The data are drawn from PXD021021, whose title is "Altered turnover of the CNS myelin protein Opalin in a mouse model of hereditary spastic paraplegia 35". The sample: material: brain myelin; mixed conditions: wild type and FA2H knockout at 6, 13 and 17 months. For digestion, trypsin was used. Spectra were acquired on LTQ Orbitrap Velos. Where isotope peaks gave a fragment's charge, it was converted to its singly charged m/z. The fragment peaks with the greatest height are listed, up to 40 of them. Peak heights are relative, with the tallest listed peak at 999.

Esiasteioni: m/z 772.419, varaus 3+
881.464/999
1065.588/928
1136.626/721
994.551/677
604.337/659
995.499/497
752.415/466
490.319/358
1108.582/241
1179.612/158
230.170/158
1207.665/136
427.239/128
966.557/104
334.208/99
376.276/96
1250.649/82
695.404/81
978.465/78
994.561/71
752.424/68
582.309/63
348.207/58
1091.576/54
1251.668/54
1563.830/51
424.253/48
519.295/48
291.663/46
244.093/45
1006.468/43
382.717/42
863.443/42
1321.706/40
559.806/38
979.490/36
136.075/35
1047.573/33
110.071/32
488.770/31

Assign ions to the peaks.
immonium H = 110.071, whole tag = 230.170, int NE = 244.093, b4^2 = 291.663, b5^2 = 348.207, y1 = 376.276, b2 = 424.253, b8-18^2 = 488.770, y2 = 490.319, b10-18^2 = 559.806, b11^2 = 604.337, b5 = 695.404, y4 = 752.415, b6 = 752.424, b7 = 881.464, a8 = 966.557, y6-17 = 978.465, b8 = 994.551, y6 = 995.499, b9-18 = 1047.573, b9 = 1065.588, y7 = 1108.582, b10 = 1136.626, y8 = 1179.612, b11 = 1207.665, y9 = 1250.649, y10 = 1321.706, b14 = 1563.830

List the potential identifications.
[TMT6plex]-GHTGIGELAAALNEFDNK[TMT6plex]
Match probability: 99%